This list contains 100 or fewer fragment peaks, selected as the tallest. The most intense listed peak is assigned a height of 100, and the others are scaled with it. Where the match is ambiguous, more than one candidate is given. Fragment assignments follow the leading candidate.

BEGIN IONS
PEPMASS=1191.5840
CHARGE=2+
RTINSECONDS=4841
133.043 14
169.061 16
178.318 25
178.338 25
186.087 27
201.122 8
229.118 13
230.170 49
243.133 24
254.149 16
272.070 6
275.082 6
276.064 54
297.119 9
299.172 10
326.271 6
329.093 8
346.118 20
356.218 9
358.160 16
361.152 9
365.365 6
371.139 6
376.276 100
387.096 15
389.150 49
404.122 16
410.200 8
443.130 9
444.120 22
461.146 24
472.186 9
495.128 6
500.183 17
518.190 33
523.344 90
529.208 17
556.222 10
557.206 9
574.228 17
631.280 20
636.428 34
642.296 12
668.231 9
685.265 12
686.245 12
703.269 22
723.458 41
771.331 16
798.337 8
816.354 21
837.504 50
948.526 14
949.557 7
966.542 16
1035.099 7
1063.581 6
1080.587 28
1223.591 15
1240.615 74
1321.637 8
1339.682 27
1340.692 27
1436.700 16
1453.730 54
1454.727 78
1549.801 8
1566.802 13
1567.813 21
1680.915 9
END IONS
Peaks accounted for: y1+ = 376.276; y2+ = 523.344; y3+ = 636.428; y4+ = 723.458; y5+ = 837.504; y6+ = 966.542; y7+ = 1080.587; y8+ = 1240.615; y9+ = 1339.682; y10+ = 1453.730; y11+ = 1566.802; b2+ = 186.087; b3+ = 346.118; b4+ = 461.146; b5+ = 574.228; b6+ = 703.269; b7+ = 816.354; y6-H2O+ = 948.526; y8-NH3+ = 1223.591; y10-NH3+ = 1436.700; y11-NH3+ = 1549.801; b2-NH3+ = 169.061; b3-NH3+ = 329.093; b4-H2O+ = 443.130; b4-NH3+ = 444.120; b5-H2O+ = 556.222; b5-NH3+ = 557.206; b6-H2O+ = 685.265; b6-NH3+ = 686.245; b7-H2O+ = 798.337; internal SL = 201.122; internal DL = 229.118; internal LE = 243.133; internal C[Carbamidomethyl]N = 275.082; internal C[Carbamidomethyl]D = 276.064; internal LEL = 356.218; internal DLE = 358.160; internal C[Carbamidomethyl]DL = 389.150; internal QC[Carbamidomethyl]D = 404.122; internal C[Carbamidomethyl]DLE = 518.190; imm C(cam) = 133.043; cleaved tag = 230.170; y9+ isotope = 1340.692; y10+ isotope = 1454.727; y11+ isotope = 1567.813
Call: GQC[Carbamidomethyl]DLELINVC[Carbamidomethyl]NENSLFK[TMT6plex]
Estimated confidence: secure, 99%
Precursor mass error: -1.0 ppm
Protein's organism: Homo sapiens
Neutral mass: 2381.153 Da
Order taken from the database: G1-Q2

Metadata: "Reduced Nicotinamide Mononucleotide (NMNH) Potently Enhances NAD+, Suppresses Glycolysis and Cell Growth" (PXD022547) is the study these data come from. The sample comes from Homo sapiens. The sample: material: cultured cells. Digestion was done with trypsin. Peptides were fragmented with HCD and the spectra were recorded on Orbitrap Fusion Lumos.